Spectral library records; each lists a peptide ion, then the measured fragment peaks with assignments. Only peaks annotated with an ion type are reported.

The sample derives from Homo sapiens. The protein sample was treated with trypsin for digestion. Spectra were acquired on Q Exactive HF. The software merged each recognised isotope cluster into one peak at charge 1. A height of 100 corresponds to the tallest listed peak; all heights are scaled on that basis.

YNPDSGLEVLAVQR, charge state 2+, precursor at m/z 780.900
1071.625, int 100 [y10];
1283.688, int 99 [y12];
685.436, int 93 [y6];
814.486, int 84 [y7];
984.573, int 81 [y9];
175.119, int 76 [y1];
586.371, int 74 [y5];
213.086, int 71 [internal PD];
1186.625, int 65 [y11];
278.112, int 45 [b2];
473.280, int 43 [y4];
185.091, int 40 [internal PD-28];
402.245, int 36 [y3];
185.164, int 35 [internal VL-28];
303.174, int 34 [y2];
213.159, int 34 [internal VL];
243.133, int 29 [internal LE];
185.128, int 28 [internal LA];
927.559, int 25 [y8];
300.155, int 24 [internal GLE];
342.199, int 23 [internal LEV];
201.123, int 23 [internal EV-28];
357.141, int 23 [internal PDSG];
387.185, int 22 [internal SGLE];
261.085, int 21 [b2-17];
299.173, int 21 [internal AVQ];
599.266, int 21 [internal PDSGLE];
470.222, int 20 [internal PDSGL];
229.117, int 19 [internal EV];
215.138, int 19 [internal LE-28];
300.119, int 18 [internal PDS];
158.091, int 15 [y1-17]
Assignment confidence: 90%

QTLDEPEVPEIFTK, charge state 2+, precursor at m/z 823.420
734.408, int 100 [y6];
1059.570, int 71 [y9];
326.172, int 39 [b3-17];
147.113, int 35 [y1];
395.228, int 25 [y3];
230.114, int 24 [b2];
340.187, int 23 [internal PEI];
440.214, int 23 [b4-18];
212.103, int 23 [b2-18];
508.316, int 18 [y4];
213.088, int 18 [b2-17];
894.420, int 15 [b8-18];
325.186, int 15 [b3-18];
665.353, int 14 [internal PEVPEI];
441.203, int 13 [b4-17];
248.161, int 13 [y2];
569.258, int 12 [b5-18];
358.160, int 10 [internal LDE];
377.223, int 10 [y3-18]
Assignment confidence: 99%

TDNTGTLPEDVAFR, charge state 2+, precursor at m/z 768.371
833.413, int 100 [y7];
1104.566, int 31 [y10];
946.497, int 22 [y8];
492.291, int 20 [y4];
1047.541, int 15 [y9];
217.081, int 9 [b2];
1205.611, int 9 [y11];
175.118, int 9 [y1];
607.320, int 8 [y5];
216.098, int 7 [internal NT];
331.123, int 6 [b3];
393.223, int 5 [y3];
572.226, int 5 [b6-18];
342.130, int 4 [internal PED];
736.358, int 4 [y6];
188.102, int 4 [internal NT-28];
816.387, int 4 [y7-17];
432.170, int 3 [b4];
322.187, int 3 [y2];
189.087, int 3 [a2];
313.115, int 3 [b3-18];
685.308, int 3 [b7-18];
198.087, int 2 [internal NT-18];
242.112, int 2 [internal TGT-18];
230.076, int 2 [internal DN];
686.298, int 2 [b7-17];
1187.595, int 2 [y11-18];
471.182, int 2 [b5-18];
414.160, int 2 [b4-18];
1087.544, int 2 [y10-17];
305.160, int 2 [y2-17];
215.138, int 2 [internal TL];
417.211, int 2 [y7(2+)];
512.233, int 2 [internal PEDVA];
260.124, int 2 [internal TGT];
659.306, int 1 [internal PEDVAF];
197.129, int 1 [internal TL-18];
199.071, int 1 [b2-18];
158.092, int 1 [y1-17];
159.076, int 1 [internal TG]
Assignment confidence: 99%